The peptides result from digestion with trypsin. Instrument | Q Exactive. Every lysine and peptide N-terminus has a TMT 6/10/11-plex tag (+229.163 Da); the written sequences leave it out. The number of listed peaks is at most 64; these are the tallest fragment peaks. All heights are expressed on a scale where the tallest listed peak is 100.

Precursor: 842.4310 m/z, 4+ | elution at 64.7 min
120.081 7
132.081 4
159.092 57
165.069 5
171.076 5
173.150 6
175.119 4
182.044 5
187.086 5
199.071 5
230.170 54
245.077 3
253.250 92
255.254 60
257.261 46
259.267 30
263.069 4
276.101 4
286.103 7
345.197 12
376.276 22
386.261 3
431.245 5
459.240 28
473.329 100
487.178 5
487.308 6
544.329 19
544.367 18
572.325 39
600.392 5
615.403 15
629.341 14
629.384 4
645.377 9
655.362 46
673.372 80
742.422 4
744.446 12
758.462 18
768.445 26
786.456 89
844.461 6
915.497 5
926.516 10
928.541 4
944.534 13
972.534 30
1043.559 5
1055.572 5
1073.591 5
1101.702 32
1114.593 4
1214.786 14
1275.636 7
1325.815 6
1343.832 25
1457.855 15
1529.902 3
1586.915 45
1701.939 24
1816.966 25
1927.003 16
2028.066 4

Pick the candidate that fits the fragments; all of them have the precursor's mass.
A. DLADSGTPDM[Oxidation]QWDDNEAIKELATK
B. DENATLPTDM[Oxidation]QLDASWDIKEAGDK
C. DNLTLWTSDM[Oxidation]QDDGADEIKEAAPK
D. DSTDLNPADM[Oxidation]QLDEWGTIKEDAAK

C, that is, DNLTLWTSDM[Oxidation]QDDGADEIKEAAPK.

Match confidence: 0.99
Assignments:
y1	376.276
y2	473.329
y3	544.367
y4	615.403
y5	744.446
y6	1101.702
y7	1214.786
y8	1343.832
y10	1529.902
y11	1586.915
y12	1701.939
y13	1816.966
b1	345.197
b2	459.240
b3	572.325
b4	673.372
b5	786.456
b6	972.534
b7	1073.591
b9	1275.636
y8-H2O	1325.815
y14-H2O	1927.003
y15-CH4SO	2028.066
b4-H2O	655.362
b5-H2O	768.445
b7-H2O	1055.572
a2	431.245
a3	544.329
a4	645.377
a5	758.462
a6	944.534
int. DE	245.077
int. DM[Oxidation]	263.069
int. M[Oxidation]Q	276.101
int. KE	487.308
int. EIK	600.392
int. KEAA	629.384
imm(W)	159.092
cleaved tag	230.170